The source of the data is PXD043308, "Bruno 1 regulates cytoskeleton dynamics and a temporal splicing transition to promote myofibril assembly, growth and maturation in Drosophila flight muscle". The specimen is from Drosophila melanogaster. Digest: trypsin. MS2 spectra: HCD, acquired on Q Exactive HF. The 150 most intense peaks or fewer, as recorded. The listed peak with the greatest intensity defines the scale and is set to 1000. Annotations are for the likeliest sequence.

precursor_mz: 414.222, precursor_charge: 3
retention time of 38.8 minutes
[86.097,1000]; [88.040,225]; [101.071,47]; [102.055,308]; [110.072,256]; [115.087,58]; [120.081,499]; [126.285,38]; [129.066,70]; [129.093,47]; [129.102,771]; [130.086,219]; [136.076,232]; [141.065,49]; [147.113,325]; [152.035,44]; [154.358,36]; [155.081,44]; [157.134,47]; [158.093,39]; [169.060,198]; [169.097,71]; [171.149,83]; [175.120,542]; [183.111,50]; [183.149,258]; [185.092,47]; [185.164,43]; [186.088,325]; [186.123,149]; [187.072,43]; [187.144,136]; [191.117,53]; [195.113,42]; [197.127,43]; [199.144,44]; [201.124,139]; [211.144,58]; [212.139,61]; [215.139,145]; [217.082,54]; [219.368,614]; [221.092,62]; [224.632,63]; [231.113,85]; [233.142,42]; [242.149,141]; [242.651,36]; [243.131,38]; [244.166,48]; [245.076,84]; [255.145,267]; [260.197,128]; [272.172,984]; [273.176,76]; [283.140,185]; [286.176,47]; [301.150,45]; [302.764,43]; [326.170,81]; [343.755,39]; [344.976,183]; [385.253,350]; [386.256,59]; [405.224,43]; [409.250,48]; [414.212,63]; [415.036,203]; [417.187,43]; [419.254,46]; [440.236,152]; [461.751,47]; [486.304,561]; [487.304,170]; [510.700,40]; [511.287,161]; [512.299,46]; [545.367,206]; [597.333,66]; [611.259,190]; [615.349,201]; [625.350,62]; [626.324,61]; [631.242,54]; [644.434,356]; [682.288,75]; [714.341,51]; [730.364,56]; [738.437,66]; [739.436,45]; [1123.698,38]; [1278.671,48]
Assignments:
  86.097 immonium L/I
  272.172 y2
  486.304 y4
  175.120 y1
  385.253 y3
  102.055 immonium E
  255.145 y2-NH3
  88.040 a1
  615.349 y5
  283.140 b3-H2O
  487.304 y4 13C
  511.287 b5
  326.170 internal PID
  273.176 y2 13C
  597.333 y5-H2O
  626.324 b6
  386.256 y3 13C
  730.364 y6
  461.751 y8-H2O++
  301.150 b3
  158.093 y1-NH3
Possible identities:
  DGKPIDETLPR (prob. 0.99)
PTMs: none; Molecular formula: C53H89N15O19; Calculated monoisotopic mass: 1239.6459 Da; Explained intensity: 40%; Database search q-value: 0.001; Protein's organism: Drosophila melanogaster; Precursor neutral mass: 1239.644 Da